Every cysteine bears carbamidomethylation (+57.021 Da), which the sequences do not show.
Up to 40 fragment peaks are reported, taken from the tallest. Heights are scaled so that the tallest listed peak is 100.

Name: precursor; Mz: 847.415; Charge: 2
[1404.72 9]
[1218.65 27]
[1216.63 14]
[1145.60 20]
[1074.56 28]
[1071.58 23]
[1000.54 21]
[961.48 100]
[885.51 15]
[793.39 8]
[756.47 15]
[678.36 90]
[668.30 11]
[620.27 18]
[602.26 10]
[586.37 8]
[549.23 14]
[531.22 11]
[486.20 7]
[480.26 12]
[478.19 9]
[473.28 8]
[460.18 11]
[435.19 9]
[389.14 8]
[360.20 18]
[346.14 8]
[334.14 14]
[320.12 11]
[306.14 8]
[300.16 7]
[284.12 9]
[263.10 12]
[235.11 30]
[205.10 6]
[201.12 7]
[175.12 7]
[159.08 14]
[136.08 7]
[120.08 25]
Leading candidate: DFGSAAALPADPTWFK
Estimated confidence: near certain
Other possibilities: none close
Monoisotopic mass: 1692.8148 Da | Explained intensity: 66% | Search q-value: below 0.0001 | Protein: Trehalose synthase/amylase TreS (treS, P9WQ19) | Taxon: Mycobacterium tuberculosis | Neutral mass: 1692.815 Da
Assigned peaks: 120.08 [imm(F)]; 205.10 [FG internal]; 235.11 [a2]; 263.10 [b2]; 284.12 [PAD internal]; 320.12 [b3]; 389.14 [b4-H2O]; 460.18 [b5-H2O]; 478.19 [b5]; 480.26 [y3]; 531.22 [b6-H2O]; 549.23 [b6]; 602.26 [b7-H2O]; 620.27 [b7]; 668.30 [PADPTW internal]; 678.36 [y5]; 793.39 [y6]; 961.48 [y8]; 1074.56 [y9]; 1145.60 [y10]; 1216.63 [y11]
Probably co-isolated: AAFGEFADEGLLIGQR (2+), giving 175.12 [y1]; 360.20 [y3]; 473.28 [y4]; 586.37 [y5]; 756.47 [y7]; 885.51 [y8]; 1000.54 [y9]; 1071.58 [y10]; 1218.65 [y11]

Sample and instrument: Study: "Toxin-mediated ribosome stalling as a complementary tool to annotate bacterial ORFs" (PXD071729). The sample was prepared from Mycobacterium tuberculosis H37Rv. For digestion, trypsin was used. Instrument = Orbitrap Eclipse.